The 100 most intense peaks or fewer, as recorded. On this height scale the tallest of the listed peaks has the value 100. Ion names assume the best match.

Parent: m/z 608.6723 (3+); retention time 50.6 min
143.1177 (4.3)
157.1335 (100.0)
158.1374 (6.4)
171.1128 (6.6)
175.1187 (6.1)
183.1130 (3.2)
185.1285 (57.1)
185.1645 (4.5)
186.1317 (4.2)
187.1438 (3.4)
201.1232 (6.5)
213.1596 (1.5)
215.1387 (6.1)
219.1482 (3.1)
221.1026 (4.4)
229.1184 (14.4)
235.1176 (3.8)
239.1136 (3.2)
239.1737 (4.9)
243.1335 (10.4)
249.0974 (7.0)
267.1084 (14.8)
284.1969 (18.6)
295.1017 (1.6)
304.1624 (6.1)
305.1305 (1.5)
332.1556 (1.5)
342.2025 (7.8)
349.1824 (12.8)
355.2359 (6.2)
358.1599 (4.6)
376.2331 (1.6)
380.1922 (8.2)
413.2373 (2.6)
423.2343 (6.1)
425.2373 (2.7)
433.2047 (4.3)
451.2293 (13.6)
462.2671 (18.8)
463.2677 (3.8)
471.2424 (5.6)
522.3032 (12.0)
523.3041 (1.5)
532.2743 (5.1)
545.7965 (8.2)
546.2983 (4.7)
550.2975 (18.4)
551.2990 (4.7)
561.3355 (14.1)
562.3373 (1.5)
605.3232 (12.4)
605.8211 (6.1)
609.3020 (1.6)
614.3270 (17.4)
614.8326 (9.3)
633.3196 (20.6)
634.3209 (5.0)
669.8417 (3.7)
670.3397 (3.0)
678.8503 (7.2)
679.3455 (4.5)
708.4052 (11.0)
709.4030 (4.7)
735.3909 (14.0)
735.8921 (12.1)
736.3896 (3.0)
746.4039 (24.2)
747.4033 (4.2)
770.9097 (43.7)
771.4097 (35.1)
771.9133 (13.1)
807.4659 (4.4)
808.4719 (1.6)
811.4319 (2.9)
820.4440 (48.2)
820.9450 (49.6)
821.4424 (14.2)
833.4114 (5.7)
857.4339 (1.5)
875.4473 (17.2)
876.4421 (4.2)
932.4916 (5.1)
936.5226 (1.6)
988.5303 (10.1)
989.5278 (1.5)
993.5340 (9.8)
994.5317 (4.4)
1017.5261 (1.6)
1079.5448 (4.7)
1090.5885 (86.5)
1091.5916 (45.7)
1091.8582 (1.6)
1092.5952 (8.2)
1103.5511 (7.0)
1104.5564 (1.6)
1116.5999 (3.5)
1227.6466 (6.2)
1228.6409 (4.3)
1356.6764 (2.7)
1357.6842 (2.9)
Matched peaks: 175.1187 y1; 349.1824 y3; 462.2671 y4; 561.3355 y5; 708.4052 y6; 807.4659 y7; 936.5226 y8; 993.5340 y9; 1090.5885 y10; 545.7965 y10^2+; 1227.6466 y11; 614.3270 y11^2+; 1356.6764 y12; 678.8503 y12^2+; 735.3909 y13^2+; 770.9097 y14^2+; 820.4440 y15^2+; 185.1285 b2; 284.1969 b3; 355.2359 b4; 1017.5261 b10; 1116.5999 b11; 332.1556 y3-17; 605.3232 y11-18^2+; 669.8417 y12-18^2+; 811.4319 y15-18^2+; 157.1335 a2; 143.1177 int. VA-28; 171.1128 int. VA; 183.1130 int. IS-18; 185.1645 int. IV-28; 201.1232 int. IS; 213.1596 int. IV; 215.1387 int. IE-28; 229.1184 int. EV; 235.1176 int. HP; 239.1136 int. EH-28; 243.1335 int. IE; 249.0974 int. EH-18; 267.1084 int. EH; 380.1922 int. IEH; 413.2373 int. VAIE; 433.2047 int. GEVF; 451.2293 int. AIEH; 158.1374 a2 isotope; 186.1317 b2 isotope; 463.2677 y4 isotope; 546.2983 y10^2+ isotope; 562.3373 y5 isotope; 605.8211 y11-18^2+ isotope; 614.8326 y11^2+ isotope; 670.3397 y12-18^2+ isotope; 709.4030 y6 isotope; 735.8921 y13^2+ isotope; 736.3896 y13^2+ 2nd isotope; 771.4097 y14^2+ isotope; 771.9133 y14^2+ 2nd isotope; 808.4719 y7 isotope; 820.9450 y15^2+ isotope; 821.4424 y15^2+ 2nd isotope; 994.5317 y9 isotope; 1091.5916 y10 isotope; 1092.5952 y10 2nd isotope; 1228.6409 y11 isotope; 1357.6842 y12 isotope
Best hit: AIVAIEHPGEVFVISSR, probability 99%
Molecular formula: C83H134N22O24
Theoretical neutral mass: 1822.9941 Da
Share of listed intensity explained: 80%
Cleavages seen: 14 of 16
Protein's organism: Psylliodes chrysocephalus
Order not fixed by the main ion series: A1-I2

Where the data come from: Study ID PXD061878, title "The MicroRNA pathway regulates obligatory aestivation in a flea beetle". In terms of species, the sample is from Psylliodes chrysocephalus. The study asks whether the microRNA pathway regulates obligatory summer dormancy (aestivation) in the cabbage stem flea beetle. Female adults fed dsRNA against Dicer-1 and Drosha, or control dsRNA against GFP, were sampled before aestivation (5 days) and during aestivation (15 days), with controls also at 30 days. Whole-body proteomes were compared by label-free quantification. Sample conditions: material: whole body, adult females (pool of 4). Peptides were produced with trypsin as the protease. Tandem mass spectra were obtained on Q Exactive by means of HCD fragmentation.